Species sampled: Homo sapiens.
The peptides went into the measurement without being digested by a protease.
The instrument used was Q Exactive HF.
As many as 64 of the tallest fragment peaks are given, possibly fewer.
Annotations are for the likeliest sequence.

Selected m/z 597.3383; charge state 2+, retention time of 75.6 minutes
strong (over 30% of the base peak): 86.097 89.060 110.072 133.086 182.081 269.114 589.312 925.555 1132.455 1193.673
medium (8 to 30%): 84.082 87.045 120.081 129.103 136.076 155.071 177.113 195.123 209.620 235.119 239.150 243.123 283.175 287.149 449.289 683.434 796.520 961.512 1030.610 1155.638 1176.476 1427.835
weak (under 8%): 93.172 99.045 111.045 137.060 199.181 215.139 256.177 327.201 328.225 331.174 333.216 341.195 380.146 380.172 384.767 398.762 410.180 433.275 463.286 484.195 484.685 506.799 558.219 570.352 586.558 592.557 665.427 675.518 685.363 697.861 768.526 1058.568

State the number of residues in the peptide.
A total of 9 residues.

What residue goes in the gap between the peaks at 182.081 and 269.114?
The spacing of 87.033 matches serine (S), whose residue mass is 87.032.

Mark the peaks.
84.082 = immonium K-NH3 | 86.097 = immonium L/I | 136.076 = immonium Y | 182.081 = y1 | 239.150 = b2-NH3 | 256.177 = b2 | 269.114 = y2 | 333.216 = b5-H2O²⁺ | 380.146 = y3-H2O | 398.762 = b6²⁺ | 463.286 = b7²⁺ | 506.799 = b8²⁺ | 570.352 = b4 | 665.427 = b5-H2O | 683.434 = b5 | 768.526 = a6 | 796.520 = b6 | 925.555 = b7 | 1193.673 = precursor

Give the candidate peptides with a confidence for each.
VRWKIIESY [firm, 99%]

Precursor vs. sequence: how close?
Against the calculated m/z of 597.3375, the error is +1.3 ppm.